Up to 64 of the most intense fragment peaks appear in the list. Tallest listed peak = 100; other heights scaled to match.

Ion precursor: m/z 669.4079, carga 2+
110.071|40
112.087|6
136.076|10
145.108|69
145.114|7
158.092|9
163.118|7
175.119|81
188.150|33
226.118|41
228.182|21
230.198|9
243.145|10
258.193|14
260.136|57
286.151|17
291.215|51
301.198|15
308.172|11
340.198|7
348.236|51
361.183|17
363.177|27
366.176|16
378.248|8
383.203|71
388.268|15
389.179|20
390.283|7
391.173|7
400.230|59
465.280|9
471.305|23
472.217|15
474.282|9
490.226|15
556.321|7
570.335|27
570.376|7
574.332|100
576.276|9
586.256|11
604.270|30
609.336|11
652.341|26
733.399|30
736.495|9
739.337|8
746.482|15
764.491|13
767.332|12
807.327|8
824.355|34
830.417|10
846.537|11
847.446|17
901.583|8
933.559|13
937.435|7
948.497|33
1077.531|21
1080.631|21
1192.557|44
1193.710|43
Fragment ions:
291.215,y1 +K(+144.10)
348.236,y2 +G
574.332,y4 +PE
846.537,y5 +K(+144.10)
933.559,y6 +S
1080.631,y7 +F
258.193,b1 +(+144.10)-L
764.491,b4 +FSK(+144.10)
556.321,y4-H2O
474.282,b3-H2O
746.482,b4-H2O
230.198,a1
736.495,a4
145.108,intact tag
Leading candidate: (+144.10)-LFSK(+144.10)PEGK(+144.10), near certain
Modified residues: an iTRAQ 4-plex tag on the N-terminus, an iTRAQ 4-plex tag on K4 and an iTRAQ 4-plex tag on K8; Formula: C54[13C]9H104N13[15N]3O15; Mass error: -5.0 ppm; Intensity explained: 27%; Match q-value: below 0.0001; Species: Mus musculus; Precursor neutral mass: 1336.801 Da; Residues the ladder does not order: P5-E6

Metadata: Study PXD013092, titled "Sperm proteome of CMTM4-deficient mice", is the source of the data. The sample was sourced from Mus musculus. Sample conditions: material: sperm; itraq mix: Cmtm4 knockout and wild type. Protease used: trypsin. The experiment used Q Exactive as its mass spectrometer.